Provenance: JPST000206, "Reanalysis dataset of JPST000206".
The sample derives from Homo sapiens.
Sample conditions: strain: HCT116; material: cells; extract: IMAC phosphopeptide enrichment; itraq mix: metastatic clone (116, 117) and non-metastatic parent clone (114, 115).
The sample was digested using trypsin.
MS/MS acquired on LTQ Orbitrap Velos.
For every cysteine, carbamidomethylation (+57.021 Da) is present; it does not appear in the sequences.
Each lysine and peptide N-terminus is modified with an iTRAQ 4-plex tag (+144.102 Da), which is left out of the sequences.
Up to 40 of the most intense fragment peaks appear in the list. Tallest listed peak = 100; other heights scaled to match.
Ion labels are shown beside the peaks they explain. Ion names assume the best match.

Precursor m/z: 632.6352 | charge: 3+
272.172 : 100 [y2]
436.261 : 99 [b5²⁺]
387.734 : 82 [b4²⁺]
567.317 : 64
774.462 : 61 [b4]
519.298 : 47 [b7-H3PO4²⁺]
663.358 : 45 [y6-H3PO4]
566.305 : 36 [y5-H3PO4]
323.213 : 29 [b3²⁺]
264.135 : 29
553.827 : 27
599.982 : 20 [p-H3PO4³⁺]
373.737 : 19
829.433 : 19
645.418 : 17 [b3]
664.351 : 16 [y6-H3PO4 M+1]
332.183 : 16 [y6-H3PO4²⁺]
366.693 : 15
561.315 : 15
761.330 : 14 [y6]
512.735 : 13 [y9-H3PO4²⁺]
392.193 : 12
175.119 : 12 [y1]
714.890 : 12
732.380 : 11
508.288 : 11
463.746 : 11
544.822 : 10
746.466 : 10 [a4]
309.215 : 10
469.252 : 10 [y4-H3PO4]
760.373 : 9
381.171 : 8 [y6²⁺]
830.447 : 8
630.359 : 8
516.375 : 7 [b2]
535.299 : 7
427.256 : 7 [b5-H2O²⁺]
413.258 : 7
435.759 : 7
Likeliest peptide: VKEEPPS(ph)PPQS(ph)PR, very strong
Modifications: phosphorylation on S7 and phosphorylation on S11
Formula: C71[13C]6H128N20[15N]2O29P2
Precursor mass error: +0.2 ppm
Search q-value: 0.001
Species: Homo sapiens
Observed mass: 1894.884 Da